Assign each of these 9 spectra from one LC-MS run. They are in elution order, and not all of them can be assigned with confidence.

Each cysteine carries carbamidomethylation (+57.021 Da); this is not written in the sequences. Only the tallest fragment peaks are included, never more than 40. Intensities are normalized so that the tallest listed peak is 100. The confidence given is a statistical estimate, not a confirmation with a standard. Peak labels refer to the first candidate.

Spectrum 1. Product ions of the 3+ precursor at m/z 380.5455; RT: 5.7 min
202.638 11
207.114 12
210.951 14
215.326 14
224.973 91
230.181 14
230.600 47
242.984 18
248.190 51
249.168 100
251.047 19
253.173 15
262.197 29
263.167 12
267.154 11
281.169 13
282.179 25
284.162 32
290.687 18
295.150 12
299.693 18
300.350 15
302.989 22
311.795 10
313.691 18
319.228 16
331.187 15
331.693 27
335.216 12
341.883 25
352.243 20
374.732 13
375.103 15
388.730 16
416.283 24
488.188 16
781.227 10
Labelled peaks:
248.190 y2
262.197 b2
416.283 y4
313.691 b6-H3PO4++
319.228 y3
230.181 y2-H2O
263.167 b5-H3PO4++
Assignment: R[Label:13C(6)]VPS[Phospho]PTPAPK[Label:2H(4)]
P(correct): 70%
Other possibilities: R[Label:13C(6)]VPSPT[Phospho]PAPK[Label:2H(4)] 25%
Protein's organism: Homo sapiens

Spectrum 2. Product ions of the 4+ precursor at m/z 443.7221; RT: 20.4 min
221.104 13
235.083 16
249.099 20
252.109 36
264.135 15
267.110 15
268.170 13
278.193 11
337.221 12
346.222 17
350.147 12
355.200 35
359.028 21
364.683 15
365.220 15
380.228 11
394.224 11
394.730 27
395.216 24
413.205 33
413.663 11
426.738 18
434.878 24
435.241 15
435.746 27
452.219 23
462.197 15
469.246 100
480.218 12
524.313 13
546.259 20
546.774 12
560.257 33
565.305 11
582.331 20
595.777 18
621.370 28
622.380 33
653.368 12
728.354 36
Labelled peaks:
469.246 y4
728.354 b7-H3PO4
252.109 b2
355.200 y3
560.257 b10++
413.205 b8-H3PO4++
452.219 y4-NH3
582.331 y5
595.777 b11++
235.083 b2-NH3
462.197 b8++
364.683 b7-H3PO4++
365.220 PPVA internal
268.170 y2
653.368 y6
413.663 b7++
565.305 y5-NH3
Assignment: NHS[Phospho]GSR[Label:13C(6)]TPPVALNSSR[Label:13C(6)]
P(correct): 40%
Other possibilities: NHSGS[Phospho]R[Label:13C(6)]TPPVALNSSR[Label:13C(6)] 40%; NHSGSR[Label:13C(6)]T[Phospho]PPVALNSSR[Label:13C(6)] 15%
Protein's organism: Homo sapiens

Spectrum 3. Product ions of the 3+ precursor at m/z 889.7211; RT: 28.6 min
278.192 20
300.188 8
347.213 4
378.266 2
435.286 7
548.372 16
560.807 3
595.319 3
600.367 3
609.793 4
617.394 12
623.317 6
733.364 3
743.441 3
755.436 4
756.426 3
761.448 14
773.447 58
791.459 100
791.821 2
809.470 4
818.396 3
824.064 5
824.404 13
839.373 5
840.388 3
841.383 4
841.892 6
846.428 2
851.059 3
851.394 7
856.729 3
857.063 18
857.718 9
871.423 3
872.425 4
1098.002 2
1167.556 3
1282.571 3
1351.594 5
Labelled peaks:
278.192 y2
857.063 parent-H3PO4+++
300.188 b2
1351.594 b12-H3PO4
839.373 b7
347.213 y3-H3PO4
609.793 y10++
1282.571 b11
560.807 y10-H3PO4++
1167.556 b10
Assignment: R[Label:13C(6)]HPPDDDLSQDS[Phospho]PEQEASK[Label:2H(4)]S[Phospho]PR[Label:13C(6)]
P(correct): 85%
PTMs: a heavy SILAC label on R1, phosphorylation on S12, a SILAC label on K19, phosphorylation on S20 and a heavy SILAC label on R22
Protein's organism: Homo sapiens

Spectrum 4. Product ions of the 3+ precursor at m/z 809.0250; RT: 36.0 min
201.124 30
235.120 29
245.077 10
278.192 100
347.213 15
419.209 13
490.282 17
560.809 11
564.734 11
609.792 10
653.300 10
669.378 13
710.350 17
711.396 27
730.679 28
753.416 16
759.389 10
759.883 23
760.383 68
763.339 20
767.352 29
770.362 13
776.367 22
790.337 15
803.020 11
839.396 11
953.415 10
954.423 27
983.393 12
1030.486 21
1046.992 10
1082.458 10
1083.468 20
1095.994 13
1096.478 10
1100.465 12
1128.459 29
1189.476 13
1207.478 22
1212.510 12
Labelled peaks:
278.192 y2
235.120 b2
1207.478 b11
776.367 parent-H3PO4+++
763.339 y20+++
347.213 y3-H3PO4
790.337 b7
1189.476 b11-H2O
803.020 parent-H2O+++
560.809 y10-H3PO4++
609.792 y10++
1046.992 y19-H3PO4++
653.300 y11++
Assignment: HPPDDDLSQDSPEQEASK[Label:2H(4)]S[Phospho]PR[Label:13C(6)]
P(correct): 90%
PTMs: a SILAC label on K18, phosphorylation on S19 and a heavy SILAC label on R21
Protein's organism: Homo sapiens

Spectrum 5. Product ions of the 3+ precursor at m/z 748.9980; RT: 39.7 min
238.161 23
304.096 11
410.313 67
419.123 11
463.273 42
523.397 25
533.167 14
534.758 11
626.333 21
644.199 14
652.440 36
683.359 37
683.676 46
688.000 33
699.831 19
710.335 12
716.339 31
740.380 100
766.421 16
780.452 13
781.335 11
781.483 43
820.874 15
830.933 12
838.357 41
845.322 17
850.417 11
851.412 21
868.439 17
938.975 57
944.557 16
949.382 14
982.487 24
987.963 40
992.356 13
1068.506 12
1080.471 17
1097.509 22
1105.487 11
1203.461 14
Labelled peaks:
410.313 y3
781.483 y6
987.963 y16-H3PO4++
652.440 y5
716.339 parent-H3PO4+++
523.397 y4
1203.461 b11-H3PO4
Assignment: TAS[Phospho]ETR[Label:13C(6)]S[Phospho]EGSEYEEIPK[Label:2H(4)]R[Label:13C(6)]
P(correct): 20%
Other possibilities: TAS[Phospho]ETR[Label:13C(6)]SEGS[Phospho]EYEEIPK[Label:2H(4)]R[Label:13C(6)] 20%; TASETR[Label:13C(6)]S[Phospho]EGS[Phospho]EYEEIPK[Label:2H(4)]R[Label:13C(6)] 20%; TASET[Phospho]R[Label:13C(6)]S[Phospho]EGSEYEEIPK[Label:2H(4)]R[Label:13C(6)] 10%

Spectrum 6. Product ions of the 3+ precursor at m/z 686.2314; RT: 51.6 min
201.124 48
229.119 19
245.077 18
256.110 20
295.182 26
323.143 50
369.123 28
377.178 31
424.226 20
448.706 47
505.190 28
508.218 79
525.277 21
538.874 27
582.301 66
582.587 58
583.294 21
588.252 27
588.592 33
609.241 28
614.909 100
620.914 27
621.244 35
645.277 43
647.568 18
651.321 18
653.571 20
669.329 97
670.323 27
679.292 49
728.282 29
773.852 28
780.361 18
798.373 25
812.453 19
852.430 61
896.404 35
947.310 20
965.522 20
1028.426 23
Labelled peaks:
508.218 y4
323.143 y5++
201.124 a2
645.277 y5
377.178 y3
947.310 b8-H3PO4
653.571 parent-H3PO4+++
229.119 b2
Assignment: DLTHS[Phospho]DS[Phospho]ES[Phospho]SLHMSDR
P(correct): 20%
Other possibilities: DLTHS[Phospho]DS[Phospho]ESS[Phospho]LHMSDR 20%; DLTHS[Phospho]DSES[Phospho]S[Phospho]LHMSDR 10%; DLT[Phospho]HSDS[Phospho]ES[Phospho]SLHMSDR 5%

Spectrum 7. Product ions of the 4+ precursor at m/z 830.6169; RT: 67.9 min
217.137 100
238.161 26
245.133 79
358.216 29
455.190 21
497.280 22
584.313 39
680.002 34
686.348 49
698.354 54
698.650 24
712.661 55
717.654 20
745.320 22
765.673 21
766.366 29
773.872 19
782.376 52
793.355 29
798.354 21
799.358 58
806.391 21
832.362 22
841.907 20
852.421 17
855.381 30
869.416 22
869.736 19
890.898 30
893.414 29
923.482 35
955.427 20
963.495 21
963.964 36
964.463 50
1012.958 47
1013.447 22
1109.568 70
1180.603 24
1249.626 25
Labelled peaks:
217.137 a2
245.133 b2
698.354 y7
584.313 y6
358.216 b3
238.161 y2
497.280 y5
Assignment: MLLAAGSAASGNNHR[Label:13C(6)]DDDTAS[Phospho]VTS[Phospho]LNSSATGR[Label:13C(6)]
P(correct): 10%
Other possibilities: MLLAAGS[Phospho]AASGNNHR[Label:13C(6)]DDDTAS[Phospho]VTSLNSSATGR[Label:13C(6)] 5%; MLLAAGSAASGNNHR[Label:13C(6)]DDDTAS[Phospho]VT[Phospho]SLNSSATGR[Label:13C(6)] 5%; MLLAAGSAAS[Phospho]GNNHR[Label:13C(6)]DDDTAS[Phospho]VTSLNSSATGR[Label:13C(6)] 5%

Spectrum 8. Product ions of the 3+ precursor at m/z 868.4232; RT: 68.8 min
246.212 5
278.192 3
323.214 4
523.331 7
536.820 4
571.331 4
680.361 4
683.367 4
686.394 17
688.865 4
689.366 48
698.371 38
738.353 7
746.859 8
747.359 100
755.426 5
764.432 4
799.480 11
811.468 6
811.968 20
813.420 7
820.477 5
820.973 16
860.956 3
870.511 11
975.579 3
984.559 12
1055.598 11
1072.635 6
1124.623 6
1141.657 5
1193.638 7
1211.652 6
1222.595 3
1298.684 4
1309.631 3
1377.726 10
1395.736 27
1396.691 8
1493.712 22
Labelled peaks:
1055.598 y11-NH3
1072.635 y11
1141.657 y12-H3PO4
536.820 y11++
571.331 y12-H3PO4++
975.579 y10
1222.595 y12-NH3
Assignment: GAWGNNM[Oxidation]NSGLNK[Label:2H(4)]S[Phospho]PPLGGAQTISK[Label:2H(4)]
P(correct): 60%

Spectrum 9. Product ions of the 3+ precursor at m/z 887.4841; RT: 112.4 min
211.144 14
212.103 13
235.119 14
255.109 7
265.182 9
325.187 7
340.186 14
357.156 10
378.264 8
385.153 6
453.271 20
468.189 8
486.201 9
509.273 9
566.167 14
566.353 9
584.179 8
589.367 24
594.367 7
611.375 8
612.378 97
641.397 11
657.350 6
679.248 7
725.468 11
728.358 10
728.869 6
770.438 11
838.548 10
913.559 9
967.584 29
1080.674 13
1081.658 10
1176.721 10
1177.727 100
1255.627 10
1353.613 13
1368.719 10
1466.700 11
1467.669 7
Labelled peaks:
1177.727 y10
612.378 y5
967.584 y8
589.367 y10++
453.271 IPIE internal
235.119 PH internal
340.186 PIE internal
211.144 IP internal
1080.674 y9
1353.613 b12-NH3
212.103 PN internal
725.468 y6
1466.700 b13-NH3
838.548 y7
509.273 PSPNI internal
566.353 PIELI internal
265.182 y2
584.179 b5-NH3
378.264 y3
325.187 PNI internal
255.109 b3-H3PO4
Assignment: QGS[Phospho]FTIEK[Label:2H(4)]PSPNIPIELIPHINK[Label:2H(4)]
P(correct): 55%
Other possibilities: QGSFTIEK[Label:2H(4)]PS[Phospho]PNIPIELIPHINK[Label:2H(4)] 25%; QGSFT[Phospho]IEK[Label:2H(4)]PSPNIPIELIPHINK[Label:2H(4)] 10%
Protein's organism: Homo sapiens

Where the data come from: Biological source: Homo sapiens. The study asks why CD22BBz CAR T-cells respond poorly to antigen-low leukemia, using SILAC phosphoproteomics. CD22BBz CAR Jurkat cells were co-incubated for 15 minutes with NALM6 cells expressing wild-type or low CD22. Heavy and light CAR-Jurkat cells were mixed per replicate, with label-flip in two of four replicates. Experimental condition: strain: Jurkat (CD22BBz CAR clone) co-incubated with NALM6; material: cells; time: 15 min co-incubation; extract: phosphopeptides (TiO2 and Fe-NTA enrichment); fraction: high pH fraction 6. The digesting enzyme was trypsin. The measurements used Q Exactive HF-X as the mass spectrometer and HCD for fragmentation.